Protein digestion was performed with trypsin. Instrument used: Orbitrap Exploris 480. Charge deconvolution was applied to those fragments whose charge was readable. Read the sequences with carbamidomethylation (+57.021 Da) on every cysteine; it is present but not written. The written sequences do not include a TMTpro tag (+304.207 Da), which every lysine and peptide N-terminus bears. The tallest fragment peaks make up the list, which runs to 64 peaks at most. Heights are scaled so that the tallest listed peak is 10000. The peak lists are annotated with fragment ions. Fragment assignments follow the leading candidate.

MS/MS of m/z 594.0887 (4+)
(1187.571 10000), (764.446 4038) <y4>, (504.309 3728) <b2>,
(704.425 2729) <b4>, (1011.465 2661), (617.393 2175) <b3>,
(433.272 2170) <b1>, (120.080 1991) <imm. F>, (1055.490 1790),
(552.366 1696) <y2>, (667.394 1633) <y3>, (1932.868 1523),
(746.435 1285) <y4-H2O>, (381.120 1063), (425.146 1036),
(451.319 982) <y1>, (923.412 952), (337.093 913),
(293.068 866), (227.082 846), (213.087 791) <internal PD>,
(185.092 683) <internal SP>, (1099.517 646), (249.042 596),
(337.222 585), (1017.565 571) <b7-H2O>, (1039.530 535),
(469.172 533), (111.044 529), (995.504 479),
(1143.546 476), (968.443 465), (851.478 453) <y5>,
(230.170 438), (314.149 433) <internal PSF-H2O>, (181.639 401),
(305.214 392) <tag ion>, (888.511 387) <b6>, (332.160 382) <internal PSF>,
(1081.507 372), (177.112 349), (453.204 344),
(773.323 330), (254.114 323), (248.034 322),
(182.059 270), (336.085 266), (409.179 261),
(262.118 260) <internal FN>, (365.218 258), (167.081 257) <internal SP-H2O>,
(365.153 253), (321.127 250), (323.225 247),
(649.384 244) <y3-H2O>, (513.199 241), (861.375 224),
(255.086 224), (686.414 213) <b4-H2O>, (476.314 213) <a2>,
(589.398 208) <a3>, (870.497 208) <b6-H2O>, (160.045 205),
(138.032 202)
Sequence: QAISPSFLFNLSPDTK
Confidence in the match: high
Also possible: none
PTMs: only the fixed ones
Theoretical neutral mass: 2372.3237 Da
Matched intensity: 47%
Cleavages seen: 10 of 15
Neutral mass: 2372.326 Da
Stretches of unproven order: P5-S6, F7-L11